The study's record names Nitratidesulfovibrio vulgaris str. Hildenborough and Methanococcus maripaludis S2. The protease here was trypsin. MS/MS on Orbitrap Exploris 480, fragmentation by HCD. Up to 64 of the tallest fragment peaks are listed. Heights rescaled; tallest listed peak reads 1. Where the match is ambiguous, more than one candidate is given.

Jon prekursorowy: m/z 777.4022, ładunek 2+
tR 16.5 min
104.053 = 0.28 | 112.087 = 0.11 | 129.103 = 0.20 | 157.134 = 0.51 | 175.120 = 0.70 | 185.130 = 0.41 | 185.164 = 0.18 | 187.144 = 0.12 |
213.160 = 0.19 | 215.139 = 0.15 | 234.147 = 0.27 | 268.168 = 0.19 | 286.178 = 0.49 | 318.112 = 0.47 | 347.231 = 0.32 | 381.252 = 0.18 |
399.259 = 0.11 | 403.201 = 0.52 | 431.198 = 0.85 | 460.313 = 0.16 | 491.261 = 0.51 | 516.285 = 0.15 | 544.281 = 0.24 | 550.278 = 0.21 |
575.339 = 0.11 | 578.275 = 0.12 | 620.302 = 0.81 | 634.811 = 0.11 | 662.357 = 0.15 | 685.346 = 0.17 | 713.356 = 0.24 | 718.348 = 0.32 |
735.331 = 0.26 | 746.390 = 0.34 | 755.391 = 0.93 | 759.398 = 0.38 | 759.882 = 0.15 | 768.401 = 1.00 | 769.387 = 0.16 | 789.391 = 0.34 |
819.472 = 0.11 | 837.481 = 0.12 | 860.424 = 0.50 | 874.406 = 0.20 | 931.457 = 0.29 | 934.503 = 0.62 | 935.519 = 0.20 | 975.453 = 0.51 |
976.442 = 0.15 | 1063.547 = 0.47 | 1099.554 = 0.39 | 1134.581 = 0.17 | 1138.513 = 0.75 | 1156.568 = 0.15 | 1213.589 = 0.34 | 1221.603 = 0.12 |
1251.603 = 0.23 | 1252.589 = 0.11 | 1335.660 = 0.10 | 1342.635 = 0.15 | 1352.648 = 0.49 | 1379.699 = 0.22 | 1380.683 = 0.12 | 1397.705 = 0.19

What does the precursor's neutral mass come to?
That works out to 1552.790 Da: (m/z − 1.00728) × 2.

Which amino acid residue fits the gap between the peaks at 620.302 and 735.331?
The residue matching the gap of 115.029 is aspartate (D), residue mass 115.027.

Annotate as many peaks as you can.
175.120 y1 +R, 491.261 y5, 620.302 y6 +E, 735.331 y7 +D, 578.275 y10 2+ +YTR, 634.811 y11 2+ +L, 685.346 y12 2+ +T, 185.130 b2 +AI, 286.178 b3 +T, 399.259 b4 +L, 819.472 b7 +YTR, 934.503 b8 +D, 1063.547 b9 +E, 1134.581 b10 +A, 1221.603 b11 +S, 1379.699 b13 +GT, 403.201 y4-NH3, 874.406 y8-NH3, 975.453 y9-NH3, 1138.513 y10-NH3, 1251.603 y11-NH3, 1352.648 y12-NH3, 268.168 b3-H2O, 381.252 b4-H2O, 157.134 a2, 768.401 precursor-H2O 2+, 187.144 IT-CO internal, 215.139 IT internal, 112.087 Imm-R-NH3

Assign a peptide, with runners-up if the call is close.
AITLYTRDEASGTR, 99%

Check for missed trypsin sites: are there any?
Uncut after R7; total 1.

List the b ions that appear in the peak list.
b2, b3, b4, b7, b8, b9, b10, b11 and b13.

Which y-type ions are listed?
y1, y5, y6, y7, y10, y11 and y12.

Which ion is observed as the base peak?
The ion precursor-H2O 2+ accounts for m/z 768.401: the whole peptide after loss of water.